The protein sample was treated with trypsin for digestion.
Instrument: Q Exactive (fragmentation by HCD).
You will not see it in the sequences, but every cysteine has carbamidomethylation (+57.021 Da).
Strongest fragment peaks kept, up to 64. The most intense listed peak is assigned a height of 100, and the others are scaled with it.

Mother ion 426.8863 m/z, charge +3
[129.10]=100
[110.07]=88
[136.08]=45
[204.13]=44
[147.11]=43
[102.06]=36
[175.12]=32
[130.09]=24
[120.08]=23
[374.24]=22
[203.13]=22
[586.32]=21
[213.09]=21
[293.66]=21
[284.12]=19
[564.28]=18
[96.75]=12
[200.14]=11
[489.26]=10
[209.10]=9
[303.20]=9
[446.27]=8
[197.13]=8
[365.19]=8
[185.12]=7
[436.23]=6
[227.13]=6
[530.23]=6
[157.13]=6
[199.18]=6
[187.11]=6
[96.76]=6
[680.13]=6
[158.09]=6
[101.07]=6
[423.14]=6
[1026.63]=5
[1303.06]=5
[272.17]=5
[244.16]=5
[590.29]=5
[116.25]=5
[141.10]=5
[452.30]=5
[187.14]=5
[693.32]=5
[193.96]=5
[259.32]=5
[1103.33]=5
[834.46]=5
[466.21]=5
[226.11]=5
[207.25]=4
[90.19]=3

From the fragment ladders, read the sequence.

The precursor ion (m/z 426.8863, charge 3+) has a neutral mass of 1277.637 Da.

For the y series, read from the C-terminus and start from water plus a proton (19.018):
y1 147.11: +128.09 = K
y2 204.13: +57.02 = G
y3 303.20: +99.07 = V
y4 374.24: +71.04 = A
y5 489.26: +115.02 = D
y6 586.32: +97.06 = P
MH+ exceeds the last y ion by 692.32, corresponding to an unassigned stretch

b series | from N-terminus | start H+ (1.007):
b 365.19: +364.18 = an unassigned stretch
b 436.23: +71.04 = A
b 564.28: +128.05 = Q
b 693.32: +129.04 = E

Partial sequence: {364.18}AQEPDAVGK.

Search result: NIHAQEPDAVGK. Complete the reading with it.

Gap 364.18 -> NIH (364.186)
The whole peptide comes to 1277.636 Da, against 1277.637 measured.

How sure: 0.99
Annotated peaks: y1+ 147.11, y2+ 204.13, y3+ 303.20, y4+ 374.24, y5+ 489.26, y6+ 586.32, y6++ 293.66, b3+ 365.19, b4+ 436.23, b5+ 564.28, b6+ 693.32, y1-H2O+ 129.10, y1-NH3+ 130.09, y2-NH3+ 187.11, a2+ 200.14, int HA 209.10, int PD 213.09, int PDA 284.12, imm Q 101.07, imm E 102.06, imm H 110.07